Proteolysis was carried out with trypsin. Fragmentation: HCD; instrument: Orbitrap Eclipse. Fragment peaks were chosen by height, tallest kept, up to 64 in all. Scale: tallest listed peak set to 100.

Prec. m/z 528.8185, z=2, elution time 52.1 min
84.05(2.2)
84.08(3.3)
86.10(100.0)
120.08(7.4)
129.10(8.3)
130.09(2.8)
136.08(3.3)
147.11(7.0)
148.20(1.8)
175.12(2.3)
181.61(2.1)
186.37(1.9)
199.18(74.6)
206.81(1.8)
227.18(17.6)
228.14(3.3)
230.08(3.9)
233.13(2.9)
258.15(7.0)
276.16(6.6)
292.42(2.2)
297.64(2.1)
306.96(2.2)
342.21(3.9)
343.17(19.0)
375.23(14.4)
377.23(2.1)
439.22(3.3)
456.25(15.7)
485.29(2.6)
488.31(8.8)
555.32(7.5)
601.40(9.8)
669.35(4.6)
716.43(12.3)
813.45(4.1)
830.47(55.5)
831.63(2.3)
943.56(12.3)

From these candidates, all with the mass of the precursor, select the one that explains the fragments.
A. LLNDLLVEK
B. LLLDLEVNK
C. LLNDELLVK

Answer: A, LLNDLLVEK. b and y ion matches: 10 for A, 4 for B and 7 for C.

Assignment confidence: 99%
Assignments: y(1) +K (147.11); y(2) +E (276.16); y(3) +V (375.23); y(4) +L (488.31); y(5) +L (601.40); y(6) +D (716.43); y(7) +N (830.47); y(8) +L (943.56); b(2) +LL (227.18); b(4) +ND (456.25); y(1)-18 (129.10); y(1)-17 (130.09); y(2)-18 (258.15); y(7)-17 (813.45); b(4)-17 (439.22); a(2) (199.18); LN internal (228.14); ND internal (230.08); DLL internal (342.21); LND internal (343.17); immonium E-18 (84.05); immonium K-17 (84.08); immonium L/I (86.10)